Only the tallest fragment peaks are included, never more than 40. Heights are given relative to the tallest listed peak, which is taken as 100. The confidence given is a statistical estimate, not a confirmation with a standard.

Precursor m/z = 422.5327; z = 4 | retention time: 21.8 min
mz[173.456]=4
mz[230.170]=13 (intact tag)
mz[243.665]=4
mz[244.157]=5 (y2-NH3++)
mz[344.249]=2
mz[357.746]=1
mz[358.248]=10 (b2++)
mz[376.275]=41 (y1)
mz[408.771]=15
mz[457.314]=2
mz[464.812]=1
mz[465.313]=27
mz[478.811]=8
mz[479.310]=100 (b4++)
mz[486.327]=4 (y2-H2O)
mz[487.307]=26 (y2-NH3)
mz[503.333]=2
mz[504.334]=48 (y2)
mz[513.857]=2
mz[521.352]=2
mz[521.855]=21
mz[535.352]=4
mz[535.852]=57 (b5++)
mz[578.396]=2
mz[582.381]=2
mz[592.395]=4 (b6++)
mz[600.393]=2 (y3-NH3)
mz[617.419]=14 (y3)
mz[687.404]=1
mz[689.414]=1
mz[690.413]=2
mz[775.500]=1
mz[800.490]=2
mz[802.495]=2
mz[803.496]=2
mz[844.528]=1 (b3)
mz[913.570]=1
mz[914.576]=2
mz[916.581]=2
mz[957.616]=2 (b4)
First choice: [TMT6plex]-QK[TMT6plex]ELLLQK[TMT6plex]
P(correct): 99%
Modified residues: a TMT 6/10/11-plex tag on the N-terminus, a TMT 6/10/11-plex tag on K2 and a TMT 6/10/11-plex tag on K8; Elemental formula: C69[13C]12H142N15[15N]3O19; Precursor error: +0.3 ppm; Matched intensity: 73%; Cleavages seen: 6 of 7; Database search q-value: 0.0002; Species: Homo sapiens; Order taken from the database: Q1-K2

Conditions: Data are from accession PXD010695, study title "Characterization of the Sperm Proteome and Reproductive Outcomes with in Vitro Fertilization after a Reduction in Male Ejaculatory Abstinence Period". Organism(s): Homo sapiens. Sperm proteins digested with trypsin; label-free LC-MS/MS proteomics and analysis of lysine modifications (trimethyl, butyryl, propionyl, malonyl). The sample: material: sperm from semen; clinical group: normal. Proteins were cut into peptides with trypsin. Data were collected with HCD fragmentation on Orbitrap Fusion.